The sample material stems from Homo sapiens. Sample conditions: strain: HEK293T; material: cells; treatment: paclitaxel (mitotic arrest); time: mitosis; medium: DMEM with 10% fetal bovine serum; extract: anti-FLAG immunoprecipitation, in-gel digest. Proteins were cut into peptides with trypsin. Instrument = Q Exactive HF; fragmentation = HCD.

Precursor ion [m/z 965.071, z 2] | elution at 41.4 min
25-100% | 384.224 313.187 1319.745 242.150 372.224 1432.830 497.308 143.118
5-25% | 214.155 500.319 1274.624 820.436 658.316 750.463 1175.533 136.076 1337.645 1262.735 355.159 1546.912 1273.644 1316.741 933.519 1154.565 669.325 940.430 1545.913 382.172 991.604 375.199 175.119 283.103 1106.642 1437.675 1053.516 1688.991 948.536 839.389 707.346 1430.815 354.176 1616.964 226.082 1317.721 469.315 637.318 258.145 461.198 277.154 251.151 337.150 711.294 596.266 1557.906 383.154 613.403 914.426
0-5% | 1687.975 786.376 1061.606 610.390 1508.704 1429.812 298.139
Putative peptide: [+57.0215]-LAAAILGGVDQIHIKPGAK, 0.70
Annotated peaks:
- 143.118: a1
- 214.155: a2
- 242.150: b2
- 251.151: int(IH)
- 258.145: y3-NH3
- 313.187: b3
- 372.224: y4
- 384.224: b4
- 469.315: a5
- 497.308: b5
- 500.319: y5
- 610.390: b6
- 613.403: y6
- 750.463: y7
- 991.604: y9
- 1106.642: y10
- 1316.741: b13
- 1319.745: y13
- 1429.812: b14
- 1430.815: b14 iso1
- 1432.830: y14
- 1545.913: y15
- 1546.912: y15 iso1
- 1557.906: b15
- 1687.975: y17
- 1688.991: y17 iso1